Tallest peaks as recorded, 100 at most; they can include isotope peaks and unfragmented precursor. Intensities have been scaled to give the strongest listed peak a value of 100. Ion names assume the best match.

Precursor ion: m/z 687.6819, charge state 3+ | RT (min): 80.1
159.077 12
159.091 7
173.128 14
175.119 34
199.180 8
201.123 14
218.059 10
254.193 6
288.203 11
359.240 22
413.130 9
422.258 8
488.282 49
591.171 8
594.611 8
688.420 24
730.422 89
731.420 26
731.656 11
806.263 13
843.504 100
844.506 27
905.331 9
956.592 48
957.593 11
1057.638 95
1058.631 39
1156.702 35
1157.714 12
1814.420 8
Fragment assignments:
159.077: b2
173.128: internal-VT-CO
175.119: y1
201.123: internal-VT
218.059: internal-GC[Carbamidomethyl]
288.203: y2
359.240: y3
422.258: y6^2+
488.282: y4
730.422: y5
731.420: y5 isotope
806.263: b8
843.504: y6
844.506: y6 isotope
905.331: b9
956.592: y7
957.593: y7 isotope
1057.638: y8
1156.702: y9
1157.714: y9 isotope
Putative peptide: ASGC[Carbamidomethyl]EGEDVVTLLK[GG]EAIR - 0.99
Mods: carbamidomethylation on C4 and a diglycine remnant of ubiquitin on K14 | Theoretical neutral mass: 2060.0208 Da | Mass error: +1.5 ppm | Share of listed intensity explained: 83% | Bonds covered: 11 of 17 | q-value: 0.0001 | Protein match: Hexokinase-2 (Hk2, O08528) | Residues: 625-642 | Observed mass: 2060.024 Da

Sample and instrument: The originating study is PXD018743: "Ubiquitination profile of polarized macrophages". Organism(s): Mus musculus. The sample: material: macrophages; treatment: lipopolysaccharide; extract: K-ε-GG ubiquitin remnant peptide enrichment. Proteolysis was carried out with trypsin. Instrument: Q Exactive; fragmentation: HCD.